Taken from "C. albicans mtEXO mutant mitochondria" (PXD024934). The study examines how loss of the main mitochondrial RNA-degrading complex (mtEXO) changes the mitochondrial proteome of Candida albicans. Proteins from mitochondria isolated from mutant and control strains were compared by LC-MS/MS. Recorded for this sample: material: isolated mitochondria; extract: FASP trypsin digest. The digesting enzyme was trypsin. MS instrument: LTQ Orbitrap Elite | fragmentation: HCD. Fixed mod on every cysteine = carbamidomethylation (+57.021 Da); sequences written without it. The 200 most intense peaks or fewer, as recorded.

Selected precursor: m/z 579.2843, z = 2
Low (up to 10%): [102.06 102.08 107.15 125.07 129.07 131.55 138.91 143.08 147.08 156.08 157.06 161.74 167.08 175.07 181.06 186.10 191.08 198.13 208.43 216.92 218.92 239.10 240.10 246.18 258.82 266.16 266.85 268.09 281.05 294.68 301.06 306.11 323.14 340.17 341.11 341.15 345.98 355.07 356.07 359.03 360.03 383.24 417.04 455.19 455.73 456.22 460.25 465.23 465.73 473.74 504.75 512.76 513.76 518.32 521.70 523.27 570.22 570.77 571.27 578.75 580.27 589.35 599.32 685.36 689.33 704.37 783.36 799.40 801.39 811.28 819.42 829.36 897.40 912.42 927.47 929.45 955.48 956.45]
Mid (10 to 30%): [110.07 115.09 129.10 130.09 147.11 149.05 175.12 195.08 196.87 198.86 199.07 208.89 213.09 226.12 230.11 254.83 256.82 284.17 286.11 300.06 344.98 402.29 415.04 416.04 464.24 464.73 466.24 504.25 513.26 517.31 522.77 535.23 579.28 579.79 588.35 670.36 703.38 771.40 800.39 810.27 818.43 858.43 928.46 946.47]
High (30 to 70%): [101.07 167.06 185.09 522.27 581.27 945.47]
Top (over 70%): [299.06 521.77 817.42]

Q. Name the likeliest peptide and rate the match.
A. DPQNDADRVK
Assignment confidence: 99%
Also possible: none found

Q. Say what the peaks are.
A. {"101.07": "imm Q", "102.08": "imm Q iso1", "129.10": "y1-H2O", "130.09": "y1-NH3", "147.11": "y1", "185.09": "a2", "186.10": "a2 iso1", "195.08": "b2-H2O", "198.13": "internal PQ-CO", "213.09": "b2", "226.12": "internal PQ", "246.18": "y2", "294.68": "y5++", "323.14": "b3-H2O", "340.17": "internal PQN", "341.15": "b3", "402.29": "y3", "455.19": "b4", "464.24": "y8-H2O++", "464.73": "y8-NH3++", "465.23": "y8-NH3++ iso1", "465.73": "y8-NH3++ iso2", "512.76": "y9-H2O++", "513.26": "y9-NH3++", "513.76": "y9-NH3++ iso1", "517.31": "y4", "521.77": "y9++", "522.27": "y9++ iso1", "522.77": "y9++ iso2", "523.27": "y9++ iso3", "570.22": "b5", "570.77": "precursor-NH3++", "571.27": "precursor-NH3++ iso1", "579.28": "precursor++", "579.79": "precursor++ iso1", "588.35": "y5", "589.35": "y5 iso1", "685.36": "y6-H2O", "703.38": "y6", "799.40": "y7-H2O", "800.39": "y7-NH3", "817.42": "y7", "818.43": "y7 iso1", "927.47": "y8-H2O", "928.46": "y8-NH3", "945.47": "y8", "946.47": "y8 iso1"}

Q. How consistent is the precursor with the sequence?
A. Compared with the calculated m/z (579.2809), the error amounts to +5.9 ppm.